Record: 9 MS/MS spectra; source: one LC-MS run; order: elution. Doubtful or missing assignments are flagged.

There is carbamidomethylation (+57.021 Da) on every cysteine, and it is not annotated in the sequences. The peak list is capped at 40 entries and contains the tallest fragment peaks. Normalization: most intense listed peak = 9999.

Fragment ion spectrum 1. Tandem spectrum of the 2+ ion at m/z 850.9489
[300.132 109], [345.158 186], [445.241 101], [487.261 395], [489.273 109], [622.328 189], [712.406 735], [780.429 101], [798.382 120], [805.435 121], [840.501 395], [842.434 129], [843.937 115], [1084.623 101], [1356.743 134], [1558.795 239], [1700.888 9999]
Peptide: AAMAICSGVKPKPNTR (probable)
Elemental formula: C71H125N23O21S2
Calculated monoisotopic mass: 1699.8862 Da
Bond coverage: 6 of 15
Ion assignments: 487.261 -> y4, 712.406 -> y6, 840.501 -> y7, 622.328 -> y11^2, 1356.743 -> y12, 1558.795 -> y14, 345.158 -> b4, 842.434 -> precursor-NH3^2, 1700.888 -> precursor

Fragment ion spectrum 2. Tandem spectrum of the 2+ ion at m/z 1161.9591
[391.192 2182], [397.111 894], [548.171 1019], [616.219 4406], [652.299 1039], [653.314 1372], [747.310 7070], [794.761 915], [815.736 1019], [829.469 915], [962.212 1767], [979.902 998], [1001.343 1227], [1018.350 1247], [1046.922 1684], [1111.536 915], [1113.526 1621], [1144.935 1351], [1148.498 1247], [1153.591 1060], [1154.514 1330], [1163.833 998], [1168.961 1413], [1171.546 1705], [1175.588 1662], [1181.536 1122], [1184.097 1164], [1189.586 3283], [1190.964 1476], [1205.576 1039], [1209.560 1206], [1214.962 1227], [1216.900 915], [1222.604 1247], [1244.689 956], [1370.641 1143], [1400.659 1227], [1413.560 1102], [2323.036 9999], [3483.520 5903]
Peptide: [Gln->pyro-Glu]-QCQSFIYGGCSGNDNNFESR (uncertain)
Ion assignments: 391.192 -> y3, 652.299 -> y5, 1413.560 -> y13, 747.310 -> b6, 616.219 -> b5-H2O

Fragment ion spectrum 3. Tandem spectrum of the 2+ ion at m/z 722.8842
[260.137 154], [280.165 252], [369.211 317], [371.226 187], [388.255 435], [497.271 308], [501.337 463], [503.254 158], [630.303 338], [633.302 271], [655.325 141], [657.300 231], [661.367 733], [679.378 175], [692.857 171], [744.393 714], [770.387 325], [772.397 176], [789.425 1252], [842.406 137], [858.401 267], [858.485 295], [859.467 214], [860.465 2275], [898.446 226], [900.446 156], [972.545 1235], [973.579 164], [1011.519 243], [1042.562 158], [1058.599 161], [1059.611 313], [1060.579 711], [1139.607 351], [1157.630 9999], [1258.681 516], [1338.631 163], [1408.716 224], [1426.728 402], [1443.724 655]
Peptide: WTPSLAQCIQIK (secure)
Elemental formula: C65H105N17O18S
Calculated monoisotopic mass: 1443.7544 Da
Bond coverage: 8 of 11
Ion assignments: 388.255 -> y3, 501.337 -> y4, 661.367 -> y5, 789.425 -> y6, 860.465 -> y7, 1060.579 -> y9, 1157.630 -> y10, 1258.681 -> y11, 371.226 -> y3-NH3, 772.397 -> y6-NH3, 1042.562 -> y9-H2O, 260.137 -> a2, 369.211 -> int PSLA, 497.271 -> int PSLAQ, 657.300 -> int PSLAQC

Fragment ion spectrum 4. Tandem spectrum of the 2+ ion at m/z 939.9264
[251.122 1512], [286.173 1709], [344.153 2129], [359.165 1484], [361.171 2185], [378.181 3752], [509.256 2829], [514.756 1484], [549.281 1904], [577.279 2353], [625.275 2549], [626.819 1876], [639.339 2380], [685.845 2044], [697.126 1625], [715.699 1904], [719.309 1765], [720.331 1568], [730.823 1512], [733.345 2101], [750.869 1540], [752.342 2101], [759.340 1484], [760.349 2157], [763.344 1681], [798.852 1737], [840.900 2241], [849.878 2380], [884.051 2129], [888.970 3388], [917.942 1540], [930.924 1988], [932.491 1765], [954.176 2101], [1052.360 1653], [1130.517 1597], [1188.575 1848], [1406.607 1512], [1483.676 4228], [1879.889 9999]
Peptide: FMVQAFQFM[Oxidation]DQQTNK (uncertain)
Ion assignments: 733.345 -> y6, 378.181 -> b3, 577.279 -> b5, 1483.676 -> y12-H2O, 251.122 -> a2, 930.924 -> precursor-H2O^2

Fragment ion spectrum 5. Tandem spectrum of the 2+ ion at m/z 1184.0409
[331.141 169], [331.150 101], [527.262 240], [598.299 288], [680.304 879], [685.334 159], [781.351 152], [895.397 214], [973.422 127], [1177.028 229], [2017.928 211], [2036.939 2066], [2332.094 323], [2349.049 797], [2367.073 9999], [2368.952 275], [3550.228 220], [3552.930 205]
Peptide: CGIPVASQCIDGTLNTPECFK (probable)
Elemental formula: C99H159N27O34S3
Calculated monoisotopic mass: 2366.0705 Da
Bond coverage: 8 of 20
Ion assignments: 680.304 -> y5, 781.351 -> y6, 895.397 -> y7, 2036.939 -> y18, 331.141 -> b3, 527.262 -> b5, 598.299 -> b6, 685.334 -> b7, 973.422 -> b9, 2367.073 -> precursor

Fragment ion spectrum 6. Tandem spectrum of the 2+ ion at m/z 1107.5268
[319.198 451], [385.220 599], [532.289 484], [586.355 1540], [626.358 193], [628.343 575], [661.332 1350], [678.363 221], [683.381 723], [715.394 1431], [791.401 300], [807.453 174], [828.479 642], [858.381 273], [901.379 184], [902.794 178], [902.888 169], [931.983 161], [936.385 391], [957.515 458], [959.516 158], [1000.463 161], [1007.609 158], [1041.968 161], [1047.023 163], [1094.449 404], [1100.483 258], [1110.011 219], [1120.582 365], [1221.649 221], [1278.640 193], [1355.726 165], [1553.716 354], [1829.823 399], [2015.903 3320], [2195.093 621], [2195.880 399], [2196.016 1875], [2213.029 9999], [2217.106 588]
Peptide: VVWFECDGTYEIEGPITAK (secure)
Elemental formula: C101H148N22O32S
Calculated monoisotopic mass: 2213.0351 Da
Bond coverage: 12 of 18
Ion assignments: 319.198 -> y3, 586.355 -> y6, 715.394 -> y7, 828.479 -> y8, 957.515 -> y9, 1120.582 -> y10, 1221.649 -> y11, 1278.640 -> y12, 1553.716 -> y14, 1829.823 -> y16, 2015.903 -> y17, 385.220 -> b3, 532.289 -> b4, 661.332 -> b5, 936.385 -> b7, 1094.449 -> b9

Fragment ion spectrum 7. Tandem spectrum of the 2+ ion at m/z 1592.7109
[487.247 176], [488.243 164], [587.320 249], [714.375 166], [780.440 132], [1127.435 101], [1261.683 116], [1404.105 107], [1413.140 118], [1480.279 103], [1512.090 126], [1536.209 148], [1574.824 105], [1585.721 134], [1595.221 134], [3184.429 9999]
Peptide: DGSTTDSNGQMQYLLESNTWIEQVPNEK (uncertain)
Ion assignments: 487.247 -> y4, 714.375 -> y6, 3184.429 -> precursor

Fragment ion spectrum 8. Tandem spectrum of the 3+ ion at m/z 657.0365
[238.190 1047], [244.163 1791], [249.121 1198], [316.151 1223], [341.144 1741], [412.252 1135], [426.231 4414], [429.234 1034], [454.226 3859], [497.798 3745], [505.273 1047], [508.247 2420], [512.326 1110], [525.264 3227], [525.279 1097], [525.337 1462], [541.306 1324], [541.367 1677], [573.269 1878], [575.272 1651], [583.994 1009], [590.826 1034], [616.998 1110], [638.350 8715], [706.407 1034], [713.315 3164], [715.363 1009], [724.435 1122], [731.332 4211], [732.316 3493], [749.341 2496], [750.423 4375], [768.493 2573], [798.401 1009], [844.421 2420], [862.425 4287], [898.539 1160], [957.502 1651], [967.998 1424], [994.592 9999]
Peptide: QFSLDTGILPENIAILPK (probable)
Elemental formula: C91H149N21O27
Calculated monoisotopic mass: 1968.0932 Da
Bond coverage: 6 of 17
Ion assignments: 244.163 -> y2, 541.367 -> y5, 768.493 -> y7, 994.592 -> y9, 497.798 -> y9^2, 749.341 -> b7, 862.425 -> b8, 731.332 -> b7-H2O, 732.316 -> b7-NH3, 844.421 -> b8-H2O, 957.502 -> b9-H2O, 341.144 -> int PEN, 412.252 -> int NIAI, 454.226 -> int LPEN, 525.264 -> int PENIA, 638.350 -> int PENIAI

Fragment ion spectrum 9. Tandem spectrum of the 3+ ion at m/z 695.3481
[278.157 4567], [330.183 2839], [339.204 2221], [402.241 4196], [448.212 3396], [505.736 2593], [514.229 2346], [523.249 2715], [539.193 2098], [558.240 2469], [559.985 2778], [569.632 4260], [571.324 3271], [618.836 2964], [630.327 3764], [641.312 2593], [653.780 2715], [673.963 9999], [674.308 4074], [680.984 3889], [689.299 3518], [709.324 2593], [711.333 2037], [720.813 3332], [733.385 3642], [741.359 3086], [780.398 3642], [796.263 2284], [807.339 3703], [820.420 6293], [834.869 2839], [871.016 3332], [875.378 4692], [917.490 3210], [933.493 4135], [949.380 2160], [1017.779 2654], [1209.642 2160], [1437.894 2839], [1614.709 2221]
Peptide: DLDPSTVM[Oxidation]YLLSYIYFK (probable)
Elemental formula: C99H146N18O29S
Calculated monoisotopic mass: 2083.0224 Da
Bond coverage: 4 of 16
Ion assignments: 733.385 -> y5, 820.420 -> y6, 933.493 -> y7, 1209.642 -> y9, 875.378 -> b8

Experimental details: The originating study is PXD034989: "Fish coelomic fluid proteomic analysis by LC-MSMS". Proteolytic enzyme: trypsin. The instrument in this experiment was timsTOF Pro.